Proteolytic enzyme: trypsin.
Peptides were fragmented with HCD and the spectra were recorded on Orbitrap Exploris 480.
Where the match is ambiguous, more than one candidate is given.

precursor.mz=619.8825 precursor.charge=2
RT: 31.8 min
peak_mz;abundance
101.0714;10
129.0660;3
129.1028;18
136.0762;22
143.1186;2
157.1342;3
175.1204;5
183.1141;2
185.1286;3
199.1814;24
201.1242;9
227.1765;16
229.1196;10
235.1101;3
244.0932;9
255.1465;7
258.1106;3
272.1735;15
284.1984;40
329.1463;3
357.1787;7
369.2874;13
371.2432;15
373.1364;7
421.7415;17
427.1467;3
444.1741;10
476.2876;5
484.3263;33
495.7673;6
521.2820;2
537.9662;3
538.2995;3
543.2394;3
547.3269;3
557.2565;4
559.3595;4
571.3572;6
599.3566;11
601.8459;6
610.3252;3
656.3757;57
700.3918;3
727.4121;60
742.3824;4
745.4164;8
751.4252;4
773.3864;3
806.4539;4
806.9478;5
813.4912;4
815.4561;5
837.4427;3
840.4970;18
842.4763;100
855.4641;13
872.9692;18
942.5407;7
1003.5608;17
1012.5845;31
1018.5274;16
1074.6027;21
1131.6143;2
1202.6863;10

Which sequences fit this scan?
LIGLPGETVALR (0.95)

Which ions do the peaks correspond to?
842.4763 y8
727.4121 y7-H2O
284.1984 b3
1012.5845 y10
199.1814 a2
421.7415 y8^2
227.1765 b2
175.1204 y1
559.3595 y5
Apparently also in the isolation window: IDQEAVKAYIAGDIVPR, 3+, precursor 620.01. Ions: b2 229.1196, y2 272.1735, b3 357.1787, y3 371.2432, y4 484.3263, b5 557.2565, y5 599.3566, y6 656.3757, y8 840.4970, b8 855.4641, y9 1003.5608, b9 1018.5274, y10 1074.6027, b10 1131.6143